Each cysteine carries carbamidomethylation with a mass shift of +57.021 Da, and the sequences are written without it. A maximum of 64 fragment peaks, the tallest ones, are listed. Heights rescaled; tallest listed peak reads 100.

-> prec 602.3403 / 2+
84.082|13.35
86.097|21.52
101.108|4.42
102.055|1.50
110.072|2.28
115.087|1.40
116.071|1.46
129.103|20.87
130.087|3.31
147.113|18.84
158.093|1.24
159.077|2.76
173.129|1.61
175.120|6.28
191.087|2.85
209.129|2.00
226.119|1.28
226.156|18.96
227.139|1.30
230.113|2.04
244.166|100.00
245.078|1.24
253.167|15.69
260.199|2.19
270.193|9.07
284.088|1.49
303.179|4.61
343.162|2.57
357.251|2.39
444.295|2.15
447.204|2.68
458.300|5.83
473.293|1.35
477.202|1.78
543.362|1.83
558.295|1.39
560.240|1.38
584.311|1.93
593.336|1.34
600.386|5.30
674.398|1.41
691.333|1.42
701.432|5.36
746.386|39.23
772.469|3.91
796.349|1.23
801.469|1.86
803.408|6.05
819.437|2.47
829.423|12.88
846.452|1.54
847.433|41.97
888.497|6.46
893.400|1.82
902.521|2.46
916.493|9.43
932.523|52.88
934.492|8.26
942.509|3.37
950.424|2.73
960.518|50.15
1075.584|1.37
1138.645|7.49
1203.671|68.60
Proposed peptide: LRPYTDTLPK
Probability: 99%
PTMs: none; Theoretical neutral mass: 1202.6659 Da; Error: +0.1 ppm; Bond coverage: 5 of 9; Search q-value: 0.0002; Residues whose order the peaks leave open: L1-R2, P3-D6
Peak annotations:
84.082|13.35 [immonium K-NH3]
86.097|21.52 [immonium L/I]
101.108|4.42 [immonium K]
102.055|1.50 [?]
110.072|2.28 [?]
115.087|1.40 [?]
116.071|1.46 [?]
129.103|20.87 [y1-H2O+]
130.087|3.31 [y1-NH3+]
147.113|18.84 [y1+]
158.093|1.24 [?]
159.077|2.76 [?]
173.129|1.61 [?]
175.120|6.28 [?]
191.087|2.85 [?]
209.129|2.00 [?]
226.119|1.28 [?]
226.156|18.96 [y2-H2O+]
227.139|1.30 [y2-NH3+]
230.113|2.04 [?]
244.166|100.00 [y2+]
245.078|1.24 [?]
253.167|15.69 [b2-NH3+]
260.199|2.19 [?]
270.193|9.07 [b2+]
284.088|1.49 [?]
303.179|4.61 [?]
343.162|2.57 [?]
357.251|2.39 [y3+]
444.295|2.15 [?]
447.204|2.68 [?]
458.300|5.83 [y4+]
473.293|1.35 [?]
477.202|1.78 [internal PYTD]
543.362|1.83 [?]
558.295|1.39 [?]
560.240|1.38 [?]
584.311|1.93 [?]
593.336|1.34 [prec-H2O++]
600.386|5.30 [?]
674.398|1.41 [?]
691.333|1.42 [internal PYTDTL]
701.432|5.36 [?]
746.386|39.23 [b6+]
772.469|3.91 [?]
796.349|1.23 [?]
801.469|1.86 [?]
803.408|6.05 [?]
819.437|2.47 [a7+]
829.423|12.88 [b7-H2O+]
846.452|1.54 [?]
847.433|41.97 [b7+]
888.497|6.46 [?]
893.400|1.82 [?]
902.521|2.46 [?]
916.493|9.43 [?]
932.523|52.88 [a8+]
934.492|8.26 [y8+]
942.509|3.37 [b8-H2O+]
950.424|2.73 [?]
960.518|50.15 [b8+]
1075.584|1.37 [?]
1138.645|7.49 [?]
1203.671|68.60 [prec+]

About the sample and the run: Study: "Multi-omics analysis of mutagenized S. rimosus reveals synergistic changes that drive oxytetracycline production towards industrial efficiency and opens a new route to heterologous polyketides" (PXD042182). The origin of the sample is Streptomyces rimosus subsp. rimosus. Sample details: material: cells. The enzyme used for digestion was trypsin. Which instrument? Q Exactive HF. The peak lists were processed by MaxQuant, which moves fragments of known charge to their 1+ m/z.